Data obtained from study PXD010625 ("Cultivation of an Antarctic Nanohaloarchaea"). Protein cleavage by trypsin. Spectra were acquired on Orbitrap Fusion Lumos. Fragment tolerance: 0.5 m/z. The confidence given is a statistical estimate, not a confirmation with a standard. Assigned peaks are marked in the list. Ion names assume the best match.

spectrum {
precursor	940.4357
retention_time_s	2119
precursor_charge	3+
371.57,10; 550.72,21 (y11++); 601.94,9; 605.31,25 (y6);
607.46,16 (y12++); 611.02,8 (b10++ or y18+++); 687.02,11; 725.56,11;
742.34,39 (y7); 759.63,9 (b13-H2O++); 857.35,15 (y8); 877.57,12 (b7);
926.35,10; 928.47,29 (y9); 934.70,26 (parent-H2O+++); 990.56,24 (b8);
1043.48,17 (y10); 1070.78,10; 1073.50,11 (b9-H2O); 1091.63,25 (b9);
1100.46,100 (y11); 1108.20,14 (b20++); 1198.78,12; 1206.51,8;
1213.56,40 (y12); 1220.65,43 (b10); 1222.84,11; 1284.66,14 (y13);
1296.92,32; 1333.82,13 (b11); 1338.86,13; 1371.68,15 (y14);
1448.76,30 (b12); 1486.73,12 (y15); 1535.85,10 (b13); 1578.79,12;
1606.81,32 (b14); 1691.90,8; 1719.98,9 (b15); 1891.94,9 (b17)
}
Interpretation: IEAERDYLTELDSAIGDADHGGNMAR - very high, 99%
PTMs: none | Calculated monoisotopic mass: 2818.2828 Da | Share of listed intensity explained: 80% | Bond coverage: 14 of 25 | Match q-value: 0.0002 | Observed mass: 2818.285 Da | Stretches of unproven order: I1-Y7, G21-R26